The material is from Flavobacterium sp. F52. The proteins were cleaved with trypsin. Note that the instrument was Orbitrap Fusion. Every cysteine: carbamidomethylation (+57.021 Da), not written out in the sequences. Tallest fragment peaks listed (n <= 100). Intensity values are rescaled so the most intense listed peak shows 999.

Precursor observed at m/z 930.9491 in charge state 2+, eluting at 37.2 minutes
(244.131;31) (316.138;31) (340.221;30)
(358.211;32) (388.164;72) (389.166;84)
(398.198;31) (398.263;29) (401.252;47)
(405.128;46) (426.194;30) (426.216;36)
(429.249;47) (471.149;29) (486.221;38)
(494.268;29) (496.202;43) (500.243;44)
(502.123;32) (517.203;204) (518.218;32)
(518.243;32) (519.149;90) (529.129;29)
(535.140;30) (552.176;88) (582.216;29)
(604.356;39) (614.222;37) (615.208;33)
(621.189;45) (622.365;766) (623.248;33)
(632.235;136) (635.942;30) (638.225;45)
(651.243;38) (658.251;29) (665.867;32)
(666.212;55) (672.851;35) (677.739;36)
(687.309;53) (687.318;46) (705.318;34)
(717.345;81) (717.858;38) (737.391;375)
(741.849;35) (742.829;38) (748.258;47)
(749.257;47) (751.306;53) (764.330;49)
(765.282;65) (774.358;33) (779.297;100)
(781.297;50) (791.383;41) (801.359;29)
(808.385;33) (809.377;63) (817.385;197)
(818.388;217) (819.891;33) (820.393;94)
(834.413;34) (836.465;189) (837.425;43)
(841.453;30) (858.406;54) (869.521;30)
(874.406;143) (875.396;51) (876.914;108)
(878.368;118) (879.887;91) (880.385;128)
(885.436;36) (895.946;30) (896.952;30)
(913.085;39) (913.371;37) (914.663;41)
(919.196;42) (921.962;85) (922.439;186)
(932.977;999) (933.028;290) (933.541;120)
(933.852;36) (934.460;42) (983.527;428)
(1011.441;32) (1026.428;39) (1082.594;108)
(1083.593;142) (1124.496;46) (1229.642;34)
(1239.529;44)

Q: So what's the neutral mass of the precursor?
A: A neutral mass of 1859.884 Da follows from (m/z − 1.00728) × 2.

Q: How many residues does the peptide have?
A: 15 residues in total.

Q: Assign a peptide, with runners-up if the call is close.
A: INCEDFVFVDPQHLK (0.99)

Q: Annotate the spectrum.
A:
  388.164 b3
  517.203 b4
  519.149 int. NCED
  552.176 int. CEDF
  614.222 b5-18
  615.208 b5-17
  622.365 y5
  632.235 b5
  672.851 y11(2+)
  737.391 y6
  751.306 a6
  779.297 b6
  801.359 b13(2+)
  808.385 y13-18(2+)
  817.385 y13(2+)
  836.465 y7
  874.406 y14(2+)
  878.368 b7
  922.439 parent-17(2+)
  983.527 y8
  1082.594 y9
  1083.593 y9+i
  1124.496 b9
  1239.529 b10

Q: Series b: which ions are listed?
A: b3, b4, b5, b6, b7, b9, b10 and b13.